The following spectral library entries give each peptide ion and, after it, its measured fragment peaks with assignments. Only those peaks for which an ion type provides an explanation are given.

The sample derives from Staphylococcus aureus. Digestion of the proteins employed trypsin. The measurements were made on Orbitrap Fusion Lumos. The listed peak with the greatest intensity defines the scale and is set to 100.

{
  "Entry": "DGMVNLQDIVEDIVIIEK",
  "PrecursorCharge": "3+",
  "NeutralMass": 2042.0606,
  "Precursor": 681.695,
  "peakList": [[147.112, 9, "y(1)"], [201.123, 20, "int(DI-CO)"], [213.159, 8, "int(IV)"], [214.119, 7, "int(VN)"], [229.117, 11, "int(DI)"], [244.091, 10, "int(QD)"], [258.144, 9, "y(2)-H2O"], [276.155, 8, "y(2)"], [304.096, 30, "b(3)"], [326.241, 7, "int(IVI)"], [328.186, 15, "int(DIV)"], [344.147, 8, "int(VED)"], [357.175, 12, "int(LQD)"], [358.163, 11, "int(EDI)"], [389.239, 34, "y(3)"], [403.165, 8, "b(4)"], [457.230, 18, "int(DIVE)"], [471.222, 15, "int(NLQD)"], [500.179, 12, "b(5)-NH3"], [502.324, 33, "y(4)"], [601.393, 50, "y(5)"], [613.269, 12, "b(6)-NH3"], [630.295, 23, "b(6)"], [714.476, 20, "y(6)"], [829.504, 40, "y(7)"], [873.378, 37, "b(8)"], [958.540, 100, "y(8)"], [986.453, 28, "b(9)"], [1057.613, 53, "y(9)"]]
}
Conf.: very high

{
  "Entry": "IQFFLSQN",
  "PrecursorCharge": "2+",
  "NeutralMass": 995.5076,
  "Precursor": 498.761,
  "peakList": [[120.081, 13, "F immonium"], [133.060, 87, "y(1)"], [216.097, 36, "int(SQ)"], [242.150, 79, "b(2)"], [243.109, 16, "y(2)-H2O"], [244.092, 37, "y(2)-NH3"], [267.149, 12, "int(FF-CO)"], [276.134, 22, "int(QF)"], [295.143, 38, "int(FF)"], [331.122, 27, "y(3)-NH3"], [389.218, 100, "b(3)"], [408.228, 23, "int(FFL)"], [423.201, 29, "int(QFF)"], [508.292, 23, "a(4)"], [536.288, 32, "b(4)"]]
}
Conf.: very high

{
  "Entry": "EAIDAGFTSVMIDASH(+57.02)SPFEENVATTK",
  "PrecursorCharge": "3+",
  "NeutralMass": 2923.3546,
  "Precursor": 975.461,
  "peakList": [[120.080, 15, "F immonium"], [173.092, 34, "a(2)"], [183.076, 17, "b(2)-H2O"], [187.071, 15, "int(DA)"], [201.087, 71, "b(2)"], [229.118, 27, "int(ID)"], [244.092, 22, "int(EN)"], [248.159, 22, "y(2)"], [296.161, 24, "b(3)-H2O"], [300.155, 17, "int(AID)"], [349.209, 31, "y(3)"], [411.188, 31, "b(4)-H2O"], [420.245, 37, "y(4)"], [429.202, 17, "b(4)"], [539.245, 15, "b(6)-H2O"], [633.362, 21, "y(6)"], [1017.478, 15, "b(19)^2+"], [1135.563, 100, "y(10)"], [1184.558, 26, "y(21)^2+"], [1204.586, 17, "y(11)-H2O"], [1222.605, 35, "y(11)"], [1306.087, 13, "y(24)^2+"], [1416.658, 57, "y(12)"], [1503.704, 38, "y(13)"], [1689.765, 50, "y(15)"], [1802.854, 45, "y(16)"], [2119.991, 58, "y(19)"], [2221.049, 97, "y(20)"], [2611.234, 49, "y(24)"]]
}
Conf.: high

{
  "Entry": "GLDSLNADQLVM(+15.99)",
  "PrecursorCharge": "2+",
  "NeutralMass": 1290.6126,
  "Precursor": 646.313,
  "peakList": [[143.118, 17, "a(2)"], [166.054, 100, "y(1)"], [171.113, 15, "b(2)"], [172.119, 3, "b(2) M+1"], [201.124, 11, "y(2)-CH4SO"], [229.118, 7, "int(LD)"], [244.094, 7, "int(DQ)"], [265.123, 34, "y(2)"], [286.141, 7, "b(3)"], [315.130, 11, "int(ADQ)"], [355.164, 8, "b(4)-H2O"], [373.174, 10, "b(4)"], [378.210, 8, "y(3)"], [429.175, 11, "int(NADQ)"]]
}
Conf.: very high